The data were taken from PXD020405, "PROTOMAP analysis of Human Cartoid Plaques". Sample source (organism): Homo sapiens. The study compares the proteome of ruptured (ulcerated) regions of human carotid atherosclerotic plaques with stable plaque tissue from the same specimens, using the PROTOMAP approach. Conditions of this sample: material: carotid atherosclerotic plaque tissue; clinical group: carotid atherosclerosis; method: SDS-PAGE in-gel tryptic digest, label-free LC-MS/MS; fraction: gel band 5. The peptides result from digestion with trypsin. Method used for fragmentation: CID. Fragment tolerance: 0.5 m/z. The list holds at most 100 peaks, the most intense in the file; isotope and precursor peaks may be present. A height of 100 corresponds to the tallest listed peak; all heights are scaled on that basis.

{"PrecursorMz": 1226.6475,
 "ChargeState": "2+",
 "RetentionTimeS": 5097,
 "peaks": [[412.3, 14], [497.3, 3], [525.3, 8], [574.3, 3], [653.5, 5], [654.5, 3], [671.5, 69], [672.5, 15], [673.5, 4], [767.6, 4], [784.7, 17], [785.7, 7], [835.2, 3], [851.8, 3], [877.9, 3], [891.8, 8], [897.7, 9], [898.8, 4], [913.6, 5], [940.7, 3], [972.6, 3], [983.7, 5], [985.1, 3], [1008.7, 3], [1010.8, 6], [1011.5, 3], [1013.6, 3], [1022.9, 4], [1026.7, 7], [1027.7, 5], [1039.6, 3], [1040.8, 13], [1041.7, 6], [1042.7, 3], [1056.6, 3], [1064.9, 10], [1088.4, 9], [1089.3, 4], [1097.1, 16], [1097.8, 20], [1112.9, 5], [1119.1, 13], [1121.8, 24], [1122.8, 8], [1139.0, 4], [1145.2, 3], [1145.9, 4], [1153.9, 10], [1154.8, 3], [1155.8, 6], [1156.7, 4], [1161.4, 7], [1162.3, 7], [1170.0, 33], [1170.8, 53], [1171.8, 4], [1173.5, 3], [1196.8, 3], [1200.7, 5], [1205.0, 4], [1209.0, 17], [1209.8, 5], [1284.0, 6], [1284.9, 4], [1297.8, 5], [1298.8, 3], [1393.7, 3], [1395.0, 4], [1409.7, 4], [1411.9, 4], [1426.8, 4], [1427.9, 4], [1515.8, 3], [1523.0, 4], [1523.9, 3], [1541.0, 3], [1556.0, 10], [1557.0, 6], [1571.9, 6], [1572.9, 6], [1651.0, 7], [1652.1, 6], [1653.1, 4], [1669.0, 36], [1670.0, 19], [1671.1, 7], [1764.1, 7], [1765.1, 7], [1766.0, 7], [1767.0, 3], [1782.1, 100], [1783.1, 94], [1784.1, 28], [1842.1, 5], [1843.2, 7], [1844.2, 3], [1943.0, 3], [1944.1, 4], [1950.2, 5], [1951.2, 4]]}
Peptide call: LPPTTTC(+71.04)QQQKEELLPAQDIK, likely, 75%
Identified fragments: b15 = 1782.1; b15+i = 1783.1; y6 = 671.5; b14 = 1669.0; y20^2 = 1170.0; y19^2 = 1121.8; b14+i = 1670.0; y7 = 784.7; b19^2 = 1097.1; y6+i = 672.5; b13 = 1556.0; b20^2 = 1153.9; y8 = 897.7; b19-18^2 = 1088.4; b15-18 = 1764.1; y15+i = 1843.2; y9 = 1026.7; b13+i = 1557.0; y11 = 1284.0; b9 = 1041.7; y10 = 1155.8; b8 = 913.6; y15 = 1842.1; b11 = 1297.8; y6-18 = 653.5; b17 = 1950.2; y9+i = 1027.7; y10+i = 1156.7; y12-17 = 1395.0; b12+i = 1427.9; y12 = 1411.9; b12 = 1426.8; y13-17 = 1523.0; b17+i = 1951.2; y8+i = 898.8; y11+i = 1284.9; b9+i = 1042.7; b11+i = 1298.8; y13-17+i = 1523.9; y9-18 = 1008.7